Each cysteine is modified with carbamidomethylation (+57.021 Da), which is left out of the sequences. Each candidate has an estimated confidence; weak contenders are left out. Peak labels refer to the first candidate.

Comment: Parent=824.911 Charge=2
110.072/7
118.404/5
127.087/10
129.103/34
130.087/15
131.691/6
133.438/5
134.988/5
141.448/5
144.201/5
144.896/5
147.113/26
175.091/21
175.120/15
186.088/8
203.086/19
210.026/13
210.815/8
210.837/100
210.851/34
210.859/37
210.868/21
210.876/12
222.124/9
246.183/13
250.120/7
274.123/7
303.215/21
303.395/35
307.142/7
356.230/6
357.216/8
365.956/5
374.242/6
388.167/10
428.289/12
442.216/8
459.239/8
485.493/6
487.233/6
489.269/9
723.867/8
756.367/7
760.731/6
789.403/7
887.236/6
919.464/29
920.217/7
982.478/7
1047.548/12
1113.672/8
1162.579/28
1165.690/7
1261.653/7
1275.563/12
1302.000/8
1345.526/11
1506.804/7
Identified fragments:
- 129.103: y1-H2O
- 130.087: y1-NH3
- 147.113: y1
- 175.091: a2
- 203.086: b2
- 246.183: y2
- 274.123: b3
- 356.230: y3-H2O
- 357.216: y3-NH3
- 374.242: y3
- 388.167: b4
- 459.239: a5
- 487.233: b5
- 489.269: y4
- 723.867: y13^2
- 919.464: y8
- 1047.548: y9
- 1162.579: y10
- 1261.653: y11
- 1275.563: b12
Rank 1: AMANVDKGELMDQVK (very strong)
Theoretical neutral mass: 1647.7960 Da | Protein: Mitochondrial import inner membrane translocase subunit (Dmel\CG34132, Q0E8V7) | Residues: 2-16 | Neutral mass: 1647.807 Da

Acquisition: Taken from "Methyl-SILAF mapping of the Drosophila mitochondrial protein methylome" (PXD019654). Species: Drosophila melanogaster. The peptides result from digestion with trypsin. MS2 fragmentation method: HCD.